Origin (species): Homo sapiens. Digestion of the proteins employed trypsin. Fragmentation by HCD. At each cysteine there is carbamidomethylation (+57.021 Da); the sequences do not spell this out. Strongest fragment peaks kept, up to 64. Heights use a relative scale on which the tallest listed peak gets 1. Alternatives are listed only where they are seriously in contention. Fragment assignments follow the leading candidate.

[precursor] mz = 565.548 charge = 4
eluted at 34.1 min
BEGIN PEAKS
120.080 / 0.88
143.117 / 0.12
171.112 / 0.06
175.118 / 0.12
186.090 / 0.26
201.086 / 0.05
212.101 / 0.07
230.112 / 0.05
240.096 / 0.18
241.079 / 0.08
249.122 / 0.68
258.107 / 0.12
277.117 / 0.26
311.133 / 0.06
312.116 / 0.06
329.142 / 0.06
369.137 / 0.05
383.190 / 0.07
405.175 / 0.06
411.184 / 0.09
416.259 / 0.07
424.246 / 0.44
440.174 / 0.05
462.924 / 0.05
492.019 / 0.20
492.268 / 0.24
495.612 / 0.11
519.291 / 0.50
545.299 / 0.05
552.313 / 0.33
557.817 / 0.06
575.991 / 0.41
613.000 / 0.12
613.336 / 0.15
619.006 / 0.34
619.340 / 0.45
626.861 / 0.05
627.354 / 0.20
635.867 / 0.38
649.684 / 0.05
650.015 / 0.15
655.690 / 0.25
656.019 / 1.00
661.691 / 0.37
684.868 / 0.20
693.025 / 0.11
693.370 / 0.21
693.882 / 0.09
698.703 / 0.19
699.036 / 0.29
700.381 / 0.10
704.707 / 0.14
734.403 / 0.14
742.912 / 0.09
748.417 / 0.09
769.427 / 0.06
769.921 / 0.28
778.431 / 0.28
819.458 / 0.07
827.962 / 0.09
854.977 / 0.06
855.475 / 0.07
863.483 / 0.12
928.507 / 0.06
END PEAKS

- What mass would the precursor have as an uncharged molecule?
  The expression (m/z − 1.00728) × 4 evaluates to 2258.163 Da.

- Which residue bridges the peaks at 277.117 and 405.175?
  Gap of 128.058 observed, consistent with residue mass 128.059 for glutamine (Q).

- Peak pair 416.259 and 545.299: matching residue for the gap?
  That is a gap of 129.040, so it matches glutamate (E) (residue mass 129.043).

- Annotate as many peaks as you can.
  m/z 175.118: y1
m/z 416.259: y3
m/z 545.299: y4
m/z 635.867: y10(2+)
m/z 424.246: y10(3+)
m/z 742.912: y12(2+)
m/z 495.612: y12(3+)
m/z 778.431: y13(2+)
m/z 519.291: y13(3+)
m/z 827.962: y14(2+)
m/z 552.313: y14(3+)
m/z 863.483: y15(2+)
m/z 575.991: y15(3+)
m/z 619.006: y16(3+)
m/z 661.691: y17(3+)
m/z 704.707: y18(3+)
m/z 277.117: b2
m/z 405.175: b3
m/z 626.861: y10-H2O(2+)
m/z 627.354: y10-NH3(2+)
m/z 684.868: y11-NH3(2+)
m/z 734.403: y12-NH3(2+)
m/z 769.427: y13-H2O(2+)
m/z 769.921: y13-NH3(2+)
m/z 819.458: y14-NH3(2+)
m/z 854.977: y15-NH3(2+)
m/z 249.122: a2
m/z 143.117: int AV-CO
m/z 171.112: int AV
m/z 201.086: int EA
m/z 230.112: int EQ-CO
m/z 240.096: int EQ-H2O
m/z 258.107: int EQ
m/z 311.133: int QEA-H2O
m/z 329.142: int QEA
m/z 120.080: Imm-F
m/z 619.340: y16(3+) 13C
m/z 855.475: y15-NH3(2+) 13C

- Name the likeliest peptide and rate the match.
  FEQEAVAVDSNLRVRELQR
Assignment confidence: 99%

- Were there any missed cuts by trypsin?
  After R13 and R15; 2 in total.